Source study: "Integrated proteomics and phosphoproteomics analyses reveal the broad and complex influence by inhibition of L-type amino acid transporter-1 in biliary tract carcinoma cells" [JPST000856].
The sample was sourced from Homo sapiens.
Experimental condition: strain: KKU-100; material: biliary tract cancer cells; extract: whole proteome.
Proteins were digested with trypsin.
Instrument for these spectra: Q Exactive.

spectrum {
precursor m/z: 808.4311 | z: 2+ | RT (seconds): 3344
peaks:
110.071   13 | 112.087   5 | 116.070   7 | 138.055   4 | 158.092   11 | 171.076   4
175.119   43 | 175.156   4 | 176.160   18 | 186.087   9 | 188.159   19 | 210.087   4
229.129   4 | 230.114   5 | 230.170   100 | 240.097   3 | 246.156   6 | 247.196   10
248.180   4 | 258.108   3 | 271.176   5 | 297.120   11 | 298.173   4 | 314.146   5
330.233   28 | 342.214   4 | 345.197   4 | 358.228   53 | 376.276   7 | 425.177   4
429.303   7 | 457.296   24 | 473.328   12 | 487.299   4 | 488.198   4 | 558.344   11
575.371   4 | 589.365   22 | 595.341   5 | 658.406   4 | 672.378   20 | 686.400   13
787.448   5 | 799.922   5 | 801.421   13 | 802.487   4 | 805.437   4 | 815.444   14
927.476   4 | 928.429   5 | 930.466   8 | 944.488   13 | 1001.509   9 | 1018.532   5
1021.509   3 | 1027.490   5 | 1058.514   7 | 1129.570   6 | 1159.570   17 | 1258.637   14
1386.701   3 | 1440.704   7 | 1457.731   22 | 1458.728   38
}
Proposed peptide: [+229.1629]-QVTQEEGQQLAR (high)
Modifications: a TMT 6/10/11-plex tag on the N-terminus | Chemical formula: C64[13C]4H115N20[15N]O24 | Calculated mass: 1614.8528 Da | Precursor error: -3.2 ppm | Share of listed intensity explained: 64% | Bonds covered: 10 of 11 | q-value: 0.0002 | Protein match: Ras-related protein R-Ras2 (RRAS2, P62070) | Location: 136-147 | Measured neutral mass: 1614.848 Da | Order not shown by the fragments: Q9-L10
Peaks accounted for:
mz,ion
112.087,imm(R-NH3)
158.092,y(1)-NH3
175.119,y(1)
186.087,int. GQ
229.129,y(2)-NH3
230.114,int. TQ
230.170,whole tag
240.097,int. QE-H2O
246.156,y(2)
258.108,int. QE
314.146,int. GQQ
330.233,a(1)
342.214,y(3)-NH3
358.228,b(1)
429.303,a(2)
457.296,b(2)
487.299,y(4)
488.198,int. TQEE
558.344,b(3)
658.406,a(4)
672.378,y(6)
686.400,b(4)
787.448,a(5)
799.922,p-NH3^2+
801.421,y(7)
815.444,b(5)
930.466,y(8)
944.488,b(6)
1001.509,b(7)
1058.514,y(9)
1129.570,b(8)
1159.570,y(10)
1258.637,y(11)